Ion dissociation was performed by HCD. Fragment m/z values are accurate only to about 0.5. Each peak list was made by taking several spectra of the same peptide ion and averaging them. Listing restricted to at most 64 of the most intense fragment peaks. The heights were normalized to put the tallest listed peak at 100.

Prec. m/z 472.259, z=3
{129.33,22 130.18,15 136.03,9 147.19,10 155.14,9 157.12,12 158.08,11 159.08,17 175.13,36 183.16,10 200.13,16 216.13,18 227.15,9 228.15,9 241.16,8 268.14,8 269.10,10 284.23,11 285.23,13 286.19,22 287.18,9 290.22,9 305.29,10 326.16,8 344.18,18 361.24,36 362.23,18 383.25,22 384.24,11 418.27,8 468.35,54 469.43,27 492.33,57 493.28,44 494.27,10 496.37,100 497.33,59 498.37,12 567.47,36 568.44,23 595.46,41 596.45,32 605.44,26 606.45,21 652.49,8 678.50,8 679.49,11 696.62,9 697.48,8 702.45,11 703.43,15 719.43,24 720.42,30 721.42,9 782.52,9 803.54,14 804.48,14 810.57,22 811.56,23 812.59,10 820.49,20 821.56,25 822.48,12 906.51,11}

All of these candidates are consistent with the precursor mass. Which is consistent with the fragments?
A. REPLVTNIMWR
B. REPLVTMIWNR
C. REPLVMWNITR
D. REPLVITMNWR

Candidate A: REPLVTNIMWR. Totals of matched b and y ions: 12 for A, 8 for B, 6 for C and 8 for D.

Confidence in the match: very high
Identified fragments:
W immonium: 159.08
y1: 175.13
b2-H2O: 268.14
b2: 286.19
y2: 361.24
b3: 383.25
a4: 468.35
y3: 492.33
b4: 496.37
b5: 595.46
y4: 605.44
b6-H2O: 678.50
y5-NH3: 702.45
y5: 719.43
b7: 810.57
y6: 820.49